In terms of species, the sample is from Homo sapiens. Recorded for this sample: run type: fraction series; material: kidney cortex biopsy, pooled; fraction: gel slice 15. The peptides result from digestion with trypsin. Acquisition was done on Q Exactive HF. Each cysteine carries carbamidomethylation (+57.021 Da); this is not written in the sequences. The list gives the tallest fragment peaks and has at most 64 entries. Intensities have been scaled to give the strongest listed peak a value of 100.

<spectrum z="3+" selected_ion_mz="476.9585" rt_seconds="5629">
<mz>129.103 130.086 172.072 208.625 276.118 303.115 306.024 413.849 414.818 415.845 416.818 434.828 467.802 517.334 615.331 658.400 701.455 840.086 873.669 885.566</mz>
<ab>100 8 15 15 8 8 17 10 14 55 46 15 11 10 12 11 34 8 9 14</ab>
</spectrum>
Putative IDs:
  IKGNMALAIKLEK - fairly confident, 90%
Modifications: none; Molecular formula: C64H117N17O17S; Calculated mass: 1427.8534 Da; Mass error: +0.2 ppm; Matched intensity: 47%; Cleavages seen: 5 of 12; Protein match: Hydroxysteroid dehydrogenase-like protein 2 (HSDL2, Q6YN16); Precursor neutral mass: 1427.854 Da; Order not shown by the fragments: K2-M5, A8-I9, K10-K13
Peaks accounted for: y4 = 517.334; y6 = 701.455; y8 = 885.566; y12^2 = 658.400; b6 = 615.331; y1-H2O = 129.103; y1-NH3 = 130.086; GNM internal = 303.115